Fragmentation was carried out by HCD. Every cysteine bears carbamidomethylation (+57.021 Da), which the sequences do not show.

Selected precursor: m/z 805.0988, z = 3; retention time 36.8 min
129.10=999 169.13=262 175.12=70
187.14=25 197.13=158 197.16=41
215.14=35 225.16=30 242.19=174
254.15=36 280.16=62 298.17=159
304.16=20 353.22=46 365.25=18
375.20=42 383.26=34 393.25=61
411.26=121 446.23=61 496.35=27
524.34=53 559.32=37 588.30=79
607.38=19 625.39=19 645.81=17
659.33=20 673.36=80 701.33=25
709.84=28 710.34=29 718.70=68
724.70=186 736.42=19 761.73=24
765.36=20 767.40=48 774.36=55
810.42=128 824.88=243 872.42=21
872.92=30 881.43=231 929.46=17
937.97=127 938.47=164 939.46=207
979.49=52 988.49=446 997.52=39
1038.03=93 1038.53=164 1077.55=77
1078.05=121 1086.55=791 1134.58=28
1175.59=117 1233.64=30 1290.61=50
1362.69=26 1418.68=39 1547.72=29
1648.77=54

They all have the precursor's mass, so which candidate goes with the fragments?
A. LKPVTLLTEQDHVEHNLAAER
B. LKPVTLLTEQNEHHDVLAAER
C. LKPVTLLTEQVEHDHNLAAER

A.

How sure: near certain
Assigned peaks:
175.12	y1+ +R
304.16	y2+ +E
375.20	y3+ +A
446.23	y4+ +A
559.32	y5+ +L
280.16	y5++
673.36	y6+ +N
810.42	y7+ +H
939.46	y8+ +E
1038.53	y9+ +V
1175.59	y10+ +H
588.30	y10++
1290.61	y11+ +D
645.81	y11++
1418.68	y12+ +Q
709.84	y12++
1547.72	y13+ +E
774.36	y13++
1648.77	y14+ +T
824.88	y14++
881.43	y15++ +L
937.97	y16++ +L
988.49	y17++ +T
1038.03	y18++ +V
1086.55	y19++ +P
724.70	y19+++
767.40	y20+++ +K
242.19	b2+ +LK
383.26	b7++
701.33	y12-NH3++
765.36	y13-H2O++
872.42	y15-H2O++
872.92	y15-NH3++
929.46	y16-NH3++
979.49	y17-H2O++
1077.55	y19-H2O++
1078.05	y19-NH3++
225.16	b2-NH3+
169.13	PV-CO internal
187.14	TL-CO internal
197.13	PV internal
215.14	TL internal
298.17	PVT internal
411.26	PVTL internal
524.34	PVTLL internal
625.39	PVTLLT internal
710.34	y12++ isotope
938.47	y16++ isotope